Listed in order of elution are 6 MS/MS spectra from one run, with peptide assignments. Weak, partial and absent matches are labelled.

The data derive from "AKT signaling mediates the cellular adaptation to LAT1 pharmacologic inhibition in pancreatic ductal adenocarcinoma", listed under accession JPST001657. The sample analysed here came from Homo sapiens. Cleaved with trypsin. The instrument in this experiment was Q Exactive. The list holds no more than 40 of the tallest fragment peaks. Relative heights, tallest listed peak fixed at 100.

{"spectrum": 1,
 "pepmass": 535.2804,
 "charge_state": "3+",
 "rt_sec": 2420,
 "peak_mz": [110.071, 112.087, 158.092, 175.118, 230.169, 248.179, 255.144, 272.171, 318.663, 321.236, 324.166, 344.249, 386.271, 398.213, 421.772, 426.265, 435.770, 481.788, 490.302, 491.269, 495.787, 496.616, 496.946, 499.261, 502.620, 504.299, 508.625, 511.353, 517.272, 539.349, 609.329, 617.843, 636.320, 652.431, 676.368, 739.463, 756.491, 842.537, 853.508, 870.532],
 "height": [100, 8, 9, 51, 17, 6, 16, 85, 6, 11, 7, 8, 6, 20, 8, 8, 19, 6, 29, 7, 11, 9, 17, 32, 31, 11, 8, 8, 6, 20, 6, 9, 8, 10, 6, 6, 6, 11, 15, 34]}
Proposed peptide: [+229.1629]-RGLLSNHTGS[+79.9663]PR (confident)
Theoretical neutral mass: 1602.8194 Da
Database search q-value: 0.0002
Taxon: Homo sapiens
Observed mass: 1602.819 Da
Stretches of unproven order: G2-S5, T8-S10
Fragment ions: 175.118 y1; 272.171 y2; 386.271 b1; 756.491 b5; 870.532 b6; 435.770 b6++; 504.299 b7++; 158.092 y1-NH3; 255.144 y2-NH3; 398.213 y4-H3PO4; 499.261 y5-H3PO4; 636.320 y6-H3PO4; 318.663 y6-H3PO4++; 426.265 b2-NH3; 539.349 b3-NH3; 652.431 b4-NH3; 739.463 b5-NH3; 853.508 b6-NH3; 495.787 b7-NH3++; 617.843 b10-H3PO4++; 842.537 a6; 502.620 prec-H3PO4+++; 110.071 immonium H; 112.087 immonium R-NH3; 230.169 cleaved tag

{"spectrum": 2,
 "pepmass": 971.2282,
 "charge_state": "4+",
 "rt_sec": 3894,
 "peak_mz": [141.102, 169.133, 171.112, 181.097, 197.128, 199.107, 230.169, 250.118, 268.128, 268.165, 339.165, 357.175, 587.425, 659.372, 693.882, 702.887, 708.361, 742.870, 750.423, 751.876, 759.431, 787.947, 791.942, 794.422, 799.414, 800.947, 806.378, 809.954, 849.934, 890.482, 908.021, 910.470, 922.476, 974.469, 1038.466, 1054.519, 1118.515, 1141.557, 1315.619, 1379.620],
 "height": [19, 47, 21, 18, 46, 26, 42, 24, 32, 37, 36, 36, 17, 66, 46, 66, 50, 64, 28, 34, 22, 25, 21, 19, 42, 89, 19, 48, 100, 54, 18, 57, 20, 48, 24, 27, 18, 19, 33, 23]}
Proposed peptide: [+229.1629]-K[+229.1629]LS[+79.9663]TTGSSDSITPVAPTSAVSSSGSPASVM[+15.9949]TNM[+15.9949]R (doubtful); [+229.1629]-K[+229.1629]LST[+79.9663]TGSSDSITPVAPTSAVSSSGSPASVM[+15.9949]TNM[+15.9949]R (doubtful); [+229.1629]-K[+229.1629]LSTTGS[+79.9663]SDSITPVAPTSAVSSSGSPASVM[+15.9949]TNM[+15.9949]R (doubtful); [+229.1629]-K[+229.1629]LSTT[+79.9663]GSSDSITPVAPTSAVSSSGSPASVM[+15.9949]TNM[+15.9949]R (doubtful)
Observed mass: 3880.884 Da
Fragment ions (best match): 1038.466 y9; 587.425 b1; 708.361 b9++; 751.876 b10++; 806.378 y7-CH4SO; 974.469 y9-CH4SO; 1379.620 y14-CH4SO; 659.372 b9-H3PO4++; 702.887 b10-H3PO4++; 742.870 b10-H2O++; 759.431 b11-H3PO4++; 799.414 b11-H2O++; 809.954 b12-H3PO4++; 849.934 b12-H2O++; 908.021 b14-H3PO4++; 268.165 internal PVA; 357.175 internal APTS; 230.169 cleaved tag

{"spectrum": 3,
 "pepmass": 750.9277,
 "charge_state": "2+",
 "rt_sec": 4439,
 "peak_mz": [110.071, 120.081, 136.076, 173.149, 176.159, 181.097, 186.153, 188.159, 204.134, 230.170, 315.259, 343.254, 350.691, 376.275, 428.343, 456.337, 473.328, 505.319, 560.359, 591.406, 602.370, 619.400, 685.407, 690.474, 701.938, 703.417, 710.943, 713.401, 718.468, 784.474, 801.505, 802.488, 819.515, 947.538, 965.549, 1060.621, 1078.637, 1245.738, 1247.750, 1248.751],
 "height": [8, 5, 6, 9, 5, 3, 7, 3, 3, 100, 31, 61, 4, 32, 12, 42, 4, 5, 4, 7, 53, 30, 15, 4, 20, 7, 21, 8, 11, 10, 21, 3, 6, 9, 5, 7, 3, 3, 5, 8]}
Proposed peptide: [+229.1629]-LIYVT[+79.9663]PEK[+229.1629] (confident)
Theoretical neutral mass: 1499.8406 Da
Observed mass: 1499.841 Da
Stretches of unproven order: none
Fragment ions: 376.275 y1; 505.319 y2; 602.370 y3; 343.254 b1; 456.337 b2; 619.400 b3; 718.468 b4; 685.407 y4-H3PO4; 784.474 y5-H3PO4; 947.538 y6-H3PO4; 1060.621 y7-H3PO4; 801.505 b5-H3PO4; 315.259 a1; 428.343 a2; 591.406 a3; 690.474 a4; 701.938 prec-H3PO4++; 136.076 immonium Y; 230.170 cleaved tag

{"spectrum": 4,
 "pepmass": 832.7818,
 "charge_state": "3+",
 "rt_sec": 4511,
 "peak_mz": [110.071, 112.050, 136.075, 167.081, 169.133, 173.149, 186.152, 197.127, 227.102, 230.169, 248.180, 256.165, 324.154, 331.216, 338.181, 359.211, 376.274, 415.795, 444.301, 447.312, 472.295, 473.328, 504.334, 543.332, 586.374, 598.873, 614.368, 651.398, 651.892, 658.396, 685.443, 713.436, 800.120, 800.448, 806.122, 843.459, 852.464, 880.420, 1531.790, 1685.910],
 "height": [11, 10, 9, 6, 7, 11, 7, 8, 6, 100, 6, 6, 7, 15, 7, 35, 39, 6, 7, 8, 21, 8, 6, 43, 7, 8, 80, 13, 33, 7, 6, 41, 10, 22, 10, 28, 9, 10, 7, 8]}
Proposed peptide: [+229.1629]-ELAAVPPELTGSRQS[+79.9663]FQK[+229.1629] (tentative); [+229.1629]-ELAAVPPELTGS[+79.9663]RQSFQK[+229.1629] (doubtful); [+229.1629]-ELAAVPPELT[+79.9663]GSRQSFQK[+229.1629] (doubtful)
Observed mass: 2495.324 Da
Fragment ions (best match): 376.274 y1; 504.334 y2; 651.398 y3; 359.211 b1; 472.295 b2; 543.332 b3; 614.368 b4; 713.436 b5; 1685.910 y13-H3PO4; 843.459 y13-H3PO4++; 331.216 a1; 444.301 a2; 586.374 a4; 685.443 a5; 800.120 prec-H3PO4+++; 169.133 internal VP-CO; 197.127 internal VP; 227.102 internal PE; 256.165 internal LAA; 324.154 internal PPE; 230.169 cleaved tag; 800.448 prec-H3PO4+++ 13C

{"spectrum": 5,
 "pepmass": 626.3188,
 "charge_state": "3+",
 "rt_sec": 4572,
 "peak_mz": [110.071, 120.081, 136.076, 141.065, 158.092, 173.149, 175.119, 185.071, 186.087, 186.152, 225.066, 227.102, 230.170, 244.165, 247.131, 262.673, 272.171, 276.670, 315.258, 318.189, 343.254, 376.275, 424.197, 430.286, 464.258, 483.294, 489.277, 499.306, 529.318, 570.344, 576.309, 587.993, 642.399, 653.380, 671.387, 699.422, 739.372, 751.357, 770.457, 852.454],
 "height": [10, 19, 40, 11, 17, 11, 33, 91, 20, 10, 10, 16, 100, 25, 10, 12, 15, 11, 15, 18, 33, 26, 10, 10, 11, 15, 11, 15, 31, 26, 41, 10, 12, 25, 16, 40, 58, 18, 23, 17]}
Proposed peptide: [+229.1629]-LSS[+79.9663]ATANALYSSNLR (fairly confident)
Theoretical neutral mass: 1875.9294 Da
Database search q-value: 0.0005
Taxon: Homo sapiens
Observed mass: 1875.935 Da
Stretches of unproven order: S3-A8, S12-L14
Fragment ions: 175.119 y1; 489.277 y4; 576.309 y5; 739.372 y6; 852.454 y7; 343.254 b1; 430.286 b2; 158.092 y1-NH3; 499.306 b3-H3PO4; 570.344 b4-H3PO4; 671.387 b5-H3PO4; 751.357 b5-H2O; 315.258 a1; 136.076 immonium Y; 230.170 cleaved tag

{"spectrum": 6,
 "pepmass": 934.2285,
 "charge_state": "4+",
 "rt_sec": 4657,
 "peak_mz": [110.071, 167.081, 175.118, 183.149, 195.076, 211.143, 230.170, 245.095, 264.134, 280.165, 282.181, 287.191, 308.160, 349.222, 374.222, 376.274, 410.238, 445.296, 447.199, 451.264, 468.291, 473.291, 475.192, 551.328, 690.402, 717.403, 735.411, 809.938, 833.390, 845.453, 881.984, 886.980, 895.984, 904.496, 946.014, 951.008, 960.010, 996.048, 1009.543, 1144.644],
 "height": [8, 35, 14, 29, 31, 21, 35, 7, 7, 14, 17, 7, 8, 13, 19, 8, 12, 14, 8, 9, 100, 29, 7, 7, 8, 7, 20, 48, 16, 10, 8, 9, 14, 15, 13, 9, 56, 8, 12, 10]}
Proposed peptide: [+229.1629]-GSVPSPSPRPQALDATQVPS[+79.9663]PLPLAQPST[+79.9663]PPVR (fairly confident)
Theoretical neutral mass: 3732.8844 Da
Taxon: Homo sapiens
Observed mass: 3732.885 Da
Stretches of unproven order: P4-D14, P19-Q26, P27-T29, P30-V32
Fragment ions: 175.118 y1; 468.291 y4; 833.390 y7; 287.191 b1; 374.222 b2; 473.291 b3; 809.938 b14++; 845.453 b15++; 895.984 b16++; 960.010 b17++; 1009.543 b18++; 451.264 y4-NH3; 551.328 y5-H3PO4; 735.411 y7-H3PO4; 1144.644 y11-H3PO4; 886.980 b16-H2O++; 951.008 b17-H2O++; 445.296 a3; 183.149 internal PL-CO; 211.143 internal PL; 282.181 internal PLA; 410.238 internal PQAL; 475.192 internal PS[+79.9663]PL; 230.170 cleaved tag